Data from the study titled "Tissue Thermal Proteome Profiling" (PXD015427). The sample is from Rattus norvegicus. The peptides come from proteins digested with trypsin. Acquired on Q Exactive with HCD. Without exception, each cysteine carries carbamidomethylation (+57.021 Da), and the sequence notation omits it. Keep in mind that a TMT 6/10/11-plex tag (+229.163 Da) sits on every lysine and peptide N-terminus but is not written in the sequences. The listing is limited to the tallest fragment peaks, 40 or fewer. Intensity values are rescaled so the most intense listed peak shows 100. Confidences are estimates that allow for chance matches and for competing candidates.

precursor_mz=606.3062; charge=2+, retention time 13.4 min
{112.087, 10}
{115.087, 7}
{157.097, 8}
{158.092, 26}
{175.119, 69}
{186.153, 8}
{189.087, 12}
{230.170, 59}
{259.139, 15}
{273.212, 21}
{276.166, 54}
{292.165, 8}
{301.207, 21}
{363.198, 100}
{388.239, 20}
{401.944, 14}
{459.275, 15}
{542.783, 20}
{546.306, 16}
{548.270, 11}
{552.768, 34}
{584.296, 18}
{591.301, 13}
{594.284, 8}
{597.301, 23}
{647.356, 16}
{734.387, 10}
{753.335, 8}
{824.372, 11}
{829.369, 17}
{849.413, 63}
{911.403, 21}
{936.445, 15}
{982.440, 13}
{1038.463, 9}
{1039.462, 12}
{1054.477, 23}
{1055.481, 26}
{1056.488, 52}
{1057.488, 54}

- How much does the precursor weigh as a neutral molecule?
  Taking the proton mass 1.00728 off the m/z and then multiplying by 2 gives 1210.598 Da.

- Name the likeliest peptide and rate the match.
  ASASTSDSTR (almost certain)

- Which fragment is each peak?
  R-NH3 immonium = 112.087 | y1-NH3+ = 158.092 | y1+ = 175.119 | internal ST = 189.087 | tag ion = 230.170 | y2-NH3+ = 259.139 | a1+ = 273.212 | y2+ = 276.166 | b1+ = 301.207 | y3+ = 363.198 | b2+ = 388.239 | b3+ = 459.275 | b4+ = 546.306 | parent-H2O++ = 597.301 | b5+ = 647.356 | b6+ = 734.387 | y7+ = 753.335 | y8+ = 824.372 | b7+ = 849.413 | y9+ = 911.403 | b8+ = 936.445

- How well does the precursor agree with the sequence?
  A theoretical m/z of 606.3069 puts the error at -1.2 ppm.